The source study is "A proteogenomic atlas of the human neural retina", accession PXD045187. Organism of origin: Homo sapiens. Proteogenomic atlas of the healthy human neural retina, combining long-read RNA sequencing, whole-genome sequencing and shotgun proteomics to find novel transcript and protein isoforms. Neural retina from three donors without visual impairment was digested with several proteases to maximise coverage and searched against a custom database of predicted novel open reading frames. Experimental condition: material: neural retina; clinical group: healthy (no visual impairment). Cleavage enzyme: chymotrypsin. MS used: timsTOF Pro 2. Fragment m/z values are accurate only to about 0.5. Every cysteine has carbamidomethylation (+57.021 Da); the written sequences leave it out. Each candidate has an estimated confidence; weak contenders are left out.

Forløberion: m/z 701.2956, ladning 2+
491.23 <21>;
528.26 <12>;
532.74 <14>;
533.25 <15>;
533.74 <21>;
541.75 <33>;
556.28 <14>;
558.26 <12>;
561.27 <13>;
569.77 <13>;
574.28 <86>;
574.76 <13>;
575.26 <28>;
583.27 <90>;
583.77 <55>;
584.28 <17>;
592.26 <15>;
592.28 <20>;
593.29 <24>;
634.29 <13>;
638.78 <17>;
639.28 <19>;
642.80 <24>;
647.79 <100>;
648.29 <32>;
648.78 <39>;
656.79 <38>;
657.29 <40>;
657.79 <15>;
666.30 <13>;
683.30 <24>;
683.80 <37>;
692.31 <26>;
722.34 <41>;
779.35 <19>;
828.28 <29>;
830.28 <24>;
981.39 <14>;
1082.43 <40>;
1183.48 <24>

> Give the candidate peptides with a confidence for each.
ANGGHGVEGSDTTEA
Conf.: 99%

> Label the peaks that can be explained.
593.29 -> b7; 722.34 -> b8; 779.35 -> b9; 981.39 -> b11; 491.23 -> b11++; 1082.43 -> b12; 541.75 -> b12++; 1183.48 -> b13; 592.28 -> b13++; 656.79 -> b14++ or y14-H2O++; 692.31 -> p-H2O++

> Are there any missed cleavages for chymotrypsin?
Count: 0.

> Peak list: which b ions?
b7, b8, b9, b11, b12 and b13.

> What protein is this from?
Isoform 7 of Microtubule-associated protein 4 (MAP4, P27816-7), residues 85 to 99.